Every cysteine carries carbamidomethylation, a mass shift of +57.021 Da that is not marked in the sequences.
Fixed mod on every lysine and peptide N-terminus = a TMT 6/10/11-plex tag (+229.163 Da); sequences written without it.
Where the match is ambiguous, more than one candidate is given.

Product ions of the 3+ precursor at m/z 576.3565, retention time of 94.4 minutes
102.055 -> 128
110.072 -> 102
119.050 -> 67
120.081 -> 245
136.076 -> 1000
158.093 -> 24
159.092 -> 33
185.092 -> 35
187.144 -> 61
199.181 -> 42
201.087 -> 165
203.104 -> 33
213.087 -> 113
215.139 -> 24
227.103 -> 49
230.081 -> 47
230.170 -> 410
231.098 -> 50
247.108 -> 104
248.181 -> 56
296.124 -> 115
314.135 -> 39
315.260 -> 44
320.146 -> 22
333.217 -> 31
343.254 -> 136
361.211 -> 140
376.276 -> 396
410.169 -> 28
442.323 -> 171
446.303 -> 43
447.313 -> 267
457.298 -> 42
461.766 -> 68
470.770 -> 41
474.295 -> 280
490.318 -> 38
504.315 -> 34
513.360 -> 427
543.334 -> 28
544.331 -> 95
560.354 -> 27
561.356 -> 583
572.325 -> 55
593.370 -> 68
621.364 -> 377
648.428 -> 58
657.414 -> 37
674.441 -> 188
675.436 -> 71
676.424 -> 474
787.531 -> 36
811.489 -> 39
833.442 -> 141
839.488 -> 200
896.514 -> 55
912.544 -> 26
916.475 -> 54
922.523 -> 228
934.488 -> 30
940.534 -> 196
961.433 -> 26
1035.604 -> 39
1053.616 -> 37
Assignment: LVAYYTLINAK, very strong
Mods: only the fixed ones; Elemental formula: C77[13C]8H137N15[15N]2O20; Precursor mass error: +2.4 ppm; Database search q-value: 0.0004; From protein: Complement C3 (C3, Q2UVX4); Location: 529-539; Taxon: Bos taurus; Measured neutral mass: 1726.048 Da; Residues whose order the peaks leave open: none
Assigned peaks:
y1	376.28
y2	447.31
y3	561.36
y4	674.44
y5	787.53
b1	343.25
b2	442.32
b3	513.36
b4	676.42
b5	839.49
b6	940.53
b7	1053.62
y3-NH3	544.33
y4-NH3	657.41
b6-H2O	922.52
b7-H2O	1035.60
a1	315.26
a4	648.43
a5	811.49
a6	912.54
int(TL-CO)	187.14
int(TL)	215.14
imm. Y	136.08
intact tag	230.17

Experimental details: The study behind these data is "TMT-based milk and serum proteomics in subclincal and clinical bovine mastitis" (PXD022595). Species of origin: Bos taurus. BCA protein assay; 35 µg protein reduced (DTT), alkylated (IAA), acetone-precipitated, trypsin-digested; TMT sixplex labelling with pooled internal standard; DDA LC-MS/MS on Q Exactive. Recorded for this sample: material: serum. Proteolytic enzyme: trypsin. MS used: Q Exactive.